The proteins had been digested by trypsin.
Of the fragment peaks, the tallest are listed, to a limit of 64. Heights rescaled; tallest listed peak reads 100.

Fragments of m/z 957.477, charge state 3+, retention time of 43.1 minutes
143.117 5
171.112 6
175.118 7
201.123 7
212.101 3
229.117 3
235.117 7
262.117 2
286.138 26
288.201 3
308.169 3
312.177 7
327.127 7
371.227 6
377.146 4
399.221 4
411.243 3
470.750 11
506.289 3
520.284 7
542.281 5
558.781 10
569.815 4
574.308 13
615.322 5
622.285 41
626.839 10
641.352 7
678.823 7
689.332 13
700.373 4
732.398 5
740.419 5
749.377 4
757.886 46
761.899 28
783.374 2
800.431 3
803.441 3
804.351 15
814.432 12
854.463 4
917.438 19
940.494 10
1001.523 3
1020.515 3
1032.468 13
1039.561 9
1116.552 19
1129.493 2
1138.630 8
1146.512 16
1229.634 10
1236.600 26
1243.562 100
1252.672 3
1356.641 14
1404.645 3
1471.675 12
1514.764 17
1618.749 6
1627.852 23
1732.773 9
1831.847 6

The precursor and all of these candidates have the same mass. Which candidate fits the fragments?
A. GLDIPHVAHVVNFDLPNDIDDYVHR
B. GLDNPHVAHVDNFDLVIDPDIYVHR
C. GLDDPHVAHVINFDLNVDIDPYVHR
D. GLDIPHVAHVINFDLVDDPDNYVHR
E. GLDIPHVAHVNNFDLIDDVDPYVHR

The answer is A. Count of matched b and y ions: 36 for A, 6 for B, 6 for C, 15 for D and 15 for E.

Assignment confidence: 99%
Assigned peaks: 143.12 (a2), 171.11 (b2), 175.12 (y1), 201.12 (int. LD-CO), 212.10 (int. PN), 229.12 (int. LD), 235.12 (int. PH), 262.12 (int. NF), 286.14 (b3), 308.17 (int. HVA), 312.18 (y2), 327.13 (int. PND), 371.23 (a4), 377.15 (int. NFD), 399.22 (b4), 411.24 (y3), 470.75 (b9^2+), 520.28 (b10^2+), 542.28 (int. PHVAH), 569.82 (b11^2+), 574.31 (y4), 615.32 (b6-H2O), 622.29 (y10^2+), 626.84 (b12^2+), 641.35 (int. PHVAHV), 678.82 (y11^2+), 689.33 (y5), 700.37 (b13^2+), 732.40 (b7), 749.38 (b14-NH3^2+), 757.89 (b14^2+), 803.44 (b8), 804.35 (y6), 814.43 (b15^2+), 917.44 (y7), 940.49 (b9), 1032.47 (y8), 1039.56 (b10), 1129.49 (y9-NH3), 1138.63 (b11), 1146.51 (y9), 1236.60 (y21^2+), 1243.56 (y10), 1252.67 (b12), 1356.64 (y11), 1471.68 (y12), 1514.76 (b14), 1618.75 (y13), 1627.85 (b15), 1732.77 (y14), 1831.85 (y15)